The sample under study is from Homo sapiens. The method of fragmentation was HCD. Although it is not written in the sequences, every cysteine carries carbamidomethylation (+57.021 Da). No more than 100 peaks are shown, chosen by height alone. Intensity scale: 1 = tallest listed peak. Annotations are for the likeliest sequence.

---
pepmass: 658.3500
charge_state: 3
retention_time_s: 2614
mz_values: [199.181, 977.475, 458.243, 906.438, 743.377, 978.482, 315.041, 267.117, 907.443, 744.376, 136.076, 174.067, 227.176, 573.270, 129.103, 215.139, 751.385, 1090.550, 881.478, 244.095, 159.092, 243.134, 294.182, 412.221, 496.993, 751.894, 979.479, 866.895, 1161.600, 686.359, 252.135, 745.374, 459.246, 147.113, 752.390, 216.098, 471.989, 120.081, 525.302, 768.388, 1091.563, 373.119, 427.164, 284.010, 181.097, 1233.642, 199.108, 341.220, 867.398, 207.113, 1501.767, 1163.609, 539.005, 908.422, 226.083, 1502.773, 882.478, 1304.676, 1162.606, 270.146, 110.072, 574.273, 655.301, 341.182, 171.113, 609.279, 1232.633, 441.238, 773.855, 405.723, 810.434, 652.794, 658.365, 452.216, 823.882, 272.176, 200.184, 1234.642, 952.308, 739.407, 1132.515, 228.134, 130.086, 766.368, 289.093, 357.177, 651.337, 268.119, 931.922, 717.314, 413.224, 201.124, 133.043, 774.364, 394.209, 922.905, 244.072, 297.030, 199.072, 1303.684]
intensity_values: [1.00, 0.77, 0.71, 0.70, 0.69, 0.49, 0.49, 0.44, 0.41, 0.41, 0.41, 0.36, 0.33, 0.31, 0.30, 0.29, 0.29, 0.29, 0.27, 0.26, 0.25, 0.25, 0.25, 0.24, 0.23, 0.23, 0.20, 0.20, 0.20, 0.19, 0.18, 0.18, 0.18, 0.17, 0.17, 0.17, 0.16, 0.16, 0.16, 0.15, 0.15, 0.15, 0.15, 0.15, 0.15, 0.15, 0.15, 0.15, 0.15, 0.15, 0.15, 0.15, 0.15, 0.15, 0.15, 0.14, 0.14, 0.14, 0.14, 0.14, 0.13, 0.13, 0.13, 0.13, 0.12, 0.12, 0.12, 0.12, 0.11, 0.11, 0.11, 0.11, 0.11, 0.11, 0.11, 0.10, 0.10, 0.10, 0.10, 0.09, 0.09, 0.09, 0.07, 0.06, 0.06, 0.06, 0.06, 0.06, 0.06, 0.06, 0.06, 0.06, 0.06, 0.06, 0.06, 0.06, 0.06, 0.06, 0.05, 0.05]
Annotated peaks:
227.176: b2
341.220: b3
739.407: b7
810.434: b8
881.478: b9
651.337: b6-NH3
199.181: a2
136.076: Y immonium
200.184: a2 isotope
882.478: b9 isotope
Suggested sequence: IINEPTAAAIAYGLDRRGA at M+1
Certainty: favoured
Not ruled out: IINEPTAAAIAYGLDRR(+0.98)GA (outside chance)
Source protein: Heat shock 70 kDa protein 6 (HSPA6, P17066) | Protein's organism: Homo sapiens